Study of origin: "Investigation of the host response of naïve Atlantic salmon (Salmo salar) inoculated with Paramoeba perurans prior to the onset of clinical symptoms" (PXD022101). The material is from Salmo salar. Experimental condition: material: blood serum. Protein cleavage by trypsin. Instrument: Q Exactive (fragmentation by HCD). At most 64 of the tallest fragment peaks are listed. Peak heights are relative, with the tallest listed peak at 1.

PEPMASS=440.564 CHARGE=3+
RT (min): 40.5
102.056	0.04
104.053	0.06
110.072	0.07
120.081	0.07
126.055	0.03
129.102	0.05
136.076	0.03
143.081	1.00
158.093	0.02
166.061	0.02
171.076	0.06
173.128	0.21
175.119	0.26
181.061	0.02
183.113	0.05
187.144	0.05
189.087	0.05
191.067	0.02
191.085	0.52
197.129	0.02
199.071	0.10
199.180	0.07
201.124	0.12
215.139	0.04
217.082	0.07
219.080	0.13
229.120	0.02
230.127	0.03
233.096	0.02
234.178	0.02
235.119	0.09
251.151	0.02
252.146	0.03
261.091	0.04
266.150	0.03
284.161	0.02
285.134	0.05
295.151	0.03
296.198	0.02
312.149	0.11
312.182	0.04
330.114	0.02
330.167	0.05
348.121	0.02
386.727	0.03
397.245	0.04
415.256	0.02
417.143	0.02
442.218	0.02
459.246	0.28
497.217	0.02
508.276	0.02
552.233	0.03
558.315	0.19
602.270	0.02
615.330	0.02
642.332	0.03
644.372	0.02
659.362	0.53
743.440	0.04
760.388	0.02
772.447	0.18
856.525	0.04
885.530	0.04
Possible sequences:
#1 SMESLITVFHR, 99%
Mods: none
Chemical formula: C58H94N16O17S
Theoretical neutral mass: 1318.6704 Da
Explained intensity: 64%
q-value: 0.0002
Protein match: Protein S100 (LOC106606009, A0ABM3EUX7)
Residues: 8-18
Precursor neutral mass: 1318.670 Da
Fragment matches: y1 at 175.119 | y3 at 459.246 | y3²⁺ at 230.127 | y4 at 558.315 | y5 at 659.362 | y6 at 772.447 | y6²⁺ at 386.727 | y7 at 885.530 | b2 at 219.080 | b3 at 348.121 | y1-NH3 at 158.093 | y2-NH3 at 295.151 | y3-NH3 at 442.218 | y5-NH3 at 642.332 | b3-H2O at 330.114 | b4-H2O at 417.143 | a2 at 191.085 | int(SL-CO) at 173.128 | int(SL-H2O) at 183.113 | int(IT-CO) at 187.144 | int(ES-CO) at 189.087 | int(IT-H2O) at 197.129 | int(ES-H2O) at 199.071 | int(SL) at 201.124 | int(IT) at 215.139 | int(ES) at 217.082 | int(ME-CO) at 233.096 | int(ME) at 261.091 | int(FH) at 285.134 | int(ESL) at 330.167 | int(SLIT) at 415.256 | imm E at 102.056 | imm M at 104.053 | imm H at 110.072 | imm F at 120.081